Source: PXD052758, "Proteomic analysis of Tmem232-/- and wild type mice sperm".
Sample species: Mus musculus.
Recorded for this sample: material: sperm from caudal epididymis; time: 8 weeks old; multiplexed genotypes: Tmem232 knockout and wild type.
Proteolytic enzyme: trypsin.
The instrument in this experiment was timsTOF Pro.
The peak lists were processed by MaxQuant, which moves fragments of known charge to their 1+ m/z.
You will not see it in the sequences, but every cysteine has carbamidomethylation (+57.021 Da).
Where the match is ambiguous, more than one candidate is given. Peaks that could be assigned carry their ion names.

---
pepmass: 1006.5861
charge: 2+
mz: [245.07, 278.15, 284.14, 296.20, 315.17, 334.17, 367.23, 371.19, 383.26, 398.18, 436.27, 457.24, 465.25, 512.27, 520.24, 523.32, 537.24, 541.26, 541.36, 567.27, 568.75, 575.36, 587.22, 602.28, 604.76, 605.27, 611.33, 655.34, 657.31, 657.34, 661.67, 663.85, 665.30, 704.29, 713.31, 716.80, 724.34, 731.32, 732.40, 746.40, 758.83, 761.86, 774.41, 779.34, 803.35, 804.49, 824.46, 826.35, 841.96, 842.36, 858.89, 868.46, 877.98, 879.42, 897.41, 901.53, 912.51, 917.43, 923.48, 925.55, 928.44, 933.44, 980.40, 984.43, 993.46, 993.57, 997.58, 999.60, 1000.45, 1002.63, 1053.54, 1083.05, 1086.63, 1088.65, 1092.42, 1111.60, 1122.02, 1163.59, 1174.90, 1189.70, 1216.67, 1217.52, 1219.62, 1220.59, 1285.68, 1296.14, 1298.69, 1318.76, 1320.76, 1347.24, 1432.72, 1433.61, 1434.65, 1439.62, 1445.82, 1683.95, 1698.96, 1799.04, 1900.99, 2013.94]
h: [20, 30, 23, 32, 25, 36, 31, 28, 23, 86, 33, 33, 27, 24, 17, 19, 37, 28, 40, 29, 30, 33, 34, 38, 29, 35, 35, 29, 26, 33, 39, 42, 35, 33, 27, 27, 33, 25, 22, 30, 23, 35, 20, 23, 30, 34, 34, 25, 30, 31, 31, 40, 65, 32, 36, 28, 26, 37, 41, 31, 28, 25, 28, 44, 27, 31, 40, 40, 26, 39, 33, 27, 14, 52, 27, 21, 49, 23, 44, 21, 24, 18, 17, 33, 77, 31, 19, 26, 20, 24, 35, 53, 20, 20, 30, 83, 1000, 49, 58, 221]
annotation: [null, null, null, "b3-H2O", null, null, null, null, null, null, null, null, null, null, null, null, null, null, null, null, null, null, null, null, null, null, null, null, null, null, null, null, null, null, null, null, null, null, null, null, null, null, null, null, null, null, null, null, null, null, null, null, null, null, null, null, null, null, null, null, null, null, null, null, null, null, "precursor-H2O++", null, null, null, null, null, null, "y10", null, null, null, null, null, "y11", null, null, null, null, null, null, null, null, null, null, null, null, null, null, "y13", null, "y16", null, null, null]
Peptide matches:
  ITVPGVQQTSVVLDTTILK (uncertain)
Measured neutral mass: 2011.158 Da